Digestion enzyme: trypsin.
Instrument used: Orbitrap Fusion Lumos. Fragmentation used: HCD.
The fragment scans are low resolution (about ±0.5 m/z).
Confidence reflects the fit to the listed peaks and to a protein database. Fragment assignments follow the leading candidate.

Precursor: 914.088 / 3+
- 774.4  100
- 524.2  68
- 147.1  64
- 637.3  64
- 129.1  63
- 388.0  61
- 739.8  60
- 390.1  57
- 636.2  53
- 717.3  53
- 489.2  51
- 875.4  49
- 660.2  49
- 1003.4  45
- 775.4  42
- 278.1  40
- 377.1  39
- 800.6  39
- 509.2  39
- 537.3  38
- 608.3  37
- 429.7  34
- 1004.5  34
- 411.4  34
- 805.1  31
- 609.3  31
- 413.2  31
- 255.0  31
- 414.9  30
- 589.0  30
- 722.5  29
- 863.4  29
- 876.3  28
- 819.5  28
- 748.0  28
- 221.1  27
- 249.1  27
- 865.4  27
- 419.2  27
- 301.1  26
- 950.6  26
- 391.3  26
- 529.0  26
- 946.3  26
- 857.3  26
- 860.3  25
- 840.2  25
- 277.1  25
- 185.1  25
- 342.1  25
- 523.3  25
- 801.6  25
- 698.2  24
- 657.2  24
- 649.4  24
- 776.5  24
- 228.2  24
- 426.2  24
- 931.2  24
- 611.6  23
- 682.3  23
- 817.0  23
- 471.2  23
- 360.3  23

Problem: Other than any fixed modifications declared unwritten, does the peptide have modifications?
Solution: Yes, it carries carbamidomethylation on C3.

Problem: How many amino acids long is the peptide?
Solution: Residue count: 29.

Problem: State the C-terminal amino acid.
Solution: Lysine [K].

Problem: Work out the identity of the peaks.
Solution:
147.1: y1
249.1: a2
277.1: b2
388.0: y4
419.2: b3-H2O
471.2: y5-H2O
489.2: y5
524.2: b4
660.2: y8
717.3: y9
739.8: y25^3
774.4: y10
775.4: y10 iso1
800.6: y20^2
857.3: y11-H2O
860.3: b16-H2O^2
875.4: y11
876.3: y11 iso1
946.3: y12
1003.4: y13
1004.5: y13 iso1

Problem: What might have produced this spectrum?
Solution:
* EFC(+57.02)SPEDFEKVAAGVAGATGGGGGTGPSK | firm, 99%

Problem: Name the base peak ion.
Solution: The signal at m/z 774.4 is annotated y10: the last 10 residues (GGGGGTGPSK), charge 1+.

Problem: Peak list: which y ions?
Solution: y1, y4, y5, y8, y9, y10, y11, y12, y13, y20 and y25.